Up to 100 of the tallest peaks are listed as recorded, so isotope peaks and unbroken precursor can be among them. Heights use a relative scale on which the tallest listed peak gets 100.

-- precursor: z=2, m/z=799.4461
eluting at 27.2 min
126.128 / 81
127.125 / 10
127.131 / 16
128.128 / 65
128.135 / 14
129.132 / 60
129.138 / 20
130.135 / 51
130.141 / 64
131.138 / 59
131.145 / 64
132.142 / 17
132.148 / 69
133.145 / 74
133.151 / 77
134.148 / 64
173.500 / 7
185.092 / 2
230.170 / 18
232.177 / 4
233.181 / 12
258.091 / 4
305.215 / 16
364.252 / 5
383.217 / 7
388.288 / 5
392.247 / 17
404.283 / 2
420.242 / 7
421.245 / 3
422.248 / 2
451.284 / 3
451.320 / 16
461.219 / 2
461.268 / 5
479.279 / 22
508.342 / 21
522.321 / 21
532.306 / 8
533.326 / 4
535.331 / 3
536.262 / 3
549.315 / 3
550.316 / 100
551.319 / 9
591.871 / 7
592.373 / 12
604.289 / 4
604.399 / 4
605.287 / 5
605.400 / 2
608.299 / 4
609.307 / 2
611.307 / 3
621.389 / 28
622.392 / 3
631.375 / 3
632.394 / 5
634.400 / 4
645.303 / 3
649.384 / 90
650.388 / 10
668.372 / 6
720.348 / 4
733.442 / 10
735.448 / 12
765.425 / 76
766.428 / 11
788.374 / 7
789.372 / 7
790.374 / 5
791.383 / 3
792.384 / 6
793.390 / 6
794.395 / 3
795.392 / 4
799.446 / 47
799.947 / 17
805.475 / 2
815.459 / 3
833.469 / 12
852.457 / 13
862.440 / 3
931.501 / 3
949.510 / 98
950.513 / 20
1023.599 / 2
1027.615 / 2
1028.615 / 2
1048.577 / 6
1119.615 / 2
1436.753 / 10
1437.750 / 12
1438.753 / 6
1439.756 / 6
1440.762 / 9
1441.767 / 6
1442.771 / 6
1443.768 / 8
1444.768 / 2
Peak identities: reporter at 126.128, reporter at 127.125, reporter at 127.131, reporter at 128.128, reporter at 128.135, reporter at 129.132, reporter at 129.138, reporter at 130.135, reporter at 130.141, reporter at 131.138, reporter at 131.145, reporter at 132.142, reporter at 132.148, reporter at 133.145, reporter at 133.151, reporter at 134.148, int. PS at 185.092, int. PC(+57.02) at 258.091, intact tag at 305.215, a1 at 364.252, b1 at 392.247, a2 at 451.284, y1 at 451.320, b2-H2O at 461.268, b2 at 479.279, y2 at 508.342, a3 at 522.321, b3-H2O at 532.306, b3 at 550.316, b3 isotope at 551.319, a4 at 621.389, a4 isotope at 622.392, b4-H2O at 631.375, b4 at 649.384, b4 isotope at 650.388, y3 at 668.372, y4 at 765.425, y4 isotope at 766.428, p++ at 799.446, p++ isotope at 799.947, a6 at 805.475, b6-H2O at 815.459, b6 at 833.469, y5 at 852.457, y6-H2O at 931.501, y6 at 949.510, y6 isotope at 950.513, y7 at 1048.577, y8 at 1119.615
Possible sequences: {"(+304.21)-SSAVPSPC(+57.02)GK(+304.21)": "very strong, 99%"}
Mods: a TMTpro tag on the N-terminus, carbamidomethylation on C8 and a TMTpro tag on K10
Calculated monoisotopic mass: 1596.8791 Da
Mass error: -0.9 ppm
Matched intensity: 84%
Bonds covered: 9 of 9
Organism: Rattus norvegicus
Measured neutral mass: 1596.878 Da

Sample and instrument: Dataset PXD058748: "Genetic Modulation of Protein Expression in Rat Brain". Biological source: Rattus norvegicus. Sample conditions: material: whole brain. Protein cleavage by trypsin. How were the spectra acquired? On Orbitrap Fusion, using HCD.